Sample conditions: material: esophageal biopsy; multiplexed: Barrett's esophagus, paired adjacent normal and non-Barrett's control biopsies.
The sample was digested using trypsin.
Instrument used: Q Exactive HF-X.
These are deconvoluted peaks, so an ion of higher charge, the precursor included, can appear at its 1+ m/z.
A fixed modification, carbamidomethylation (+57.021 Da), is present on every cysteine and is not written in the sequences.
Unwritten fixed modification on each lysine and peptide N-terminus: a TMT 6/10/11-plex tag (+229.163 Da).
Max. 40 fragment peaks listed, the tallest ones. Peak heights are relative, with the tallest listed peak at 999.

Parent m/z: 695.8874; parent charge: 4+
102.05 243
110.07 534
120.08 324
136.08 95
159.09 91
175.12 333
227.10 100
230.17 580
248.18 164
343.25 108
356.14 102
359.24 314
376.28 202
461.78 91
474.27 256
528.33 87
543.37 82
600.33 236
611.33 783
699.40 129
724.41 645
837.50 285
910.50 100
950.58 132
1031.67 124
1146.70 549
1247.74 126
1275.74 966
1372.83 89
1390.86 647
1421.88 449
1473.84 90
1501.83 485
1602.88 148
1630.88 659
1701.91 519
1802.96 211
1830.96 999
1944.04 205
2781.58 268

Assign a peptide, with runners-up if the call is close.
LSIMKDEPEEAELILHDALR [secure]

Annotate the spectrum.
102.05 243 Imm-E
110.07 534 Imm-H
120.08 324 unassigned
136.08 95 unassigned
159.09 91 unassigned
175.12 333 y1+
227.10 100 int(EP)
230.17 580 cleaved tag
248.18 164 unassigned
343.25 108 b1+
356.14 102 int(EPE)
359.24 314 y3+
376.28 202 unassigned
461.78 91 unassigned
474.27 256 y4+
528.33 87 unassigned
543.37 82 b3+
600.33 236 unassigned
611.33 783 y5+
699.40 129 unassigned
724.41 645 y6+
837.50 285 y7+
910.50 100 unassigned
950.58 132 y8+
1031.67 124 b5+
1146.70 549 b6+
1247.74 126 a7+
1275.74 966 b7+
1372.83 89 unassigned
1390.86 647 unassigned
1421.88 449 unassigned
1473.84 90 a9+
1501.83 485 b9+
1602.88 148 a10+
1630.88 659 b10+
1701.91 519 b11+
1802.96 211 a12+
1830.96 999 b12+
1944.04 205 b13+
2781.58 268 unassigned

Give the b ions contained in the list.
b1, b3, b5, b6, b7, b9, b10, b11, b12 and b13.

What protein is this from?
Tetratricopeptide repeat protein 19, mitochondrial (TTC19, Q6DKK2), residues 105 to 124.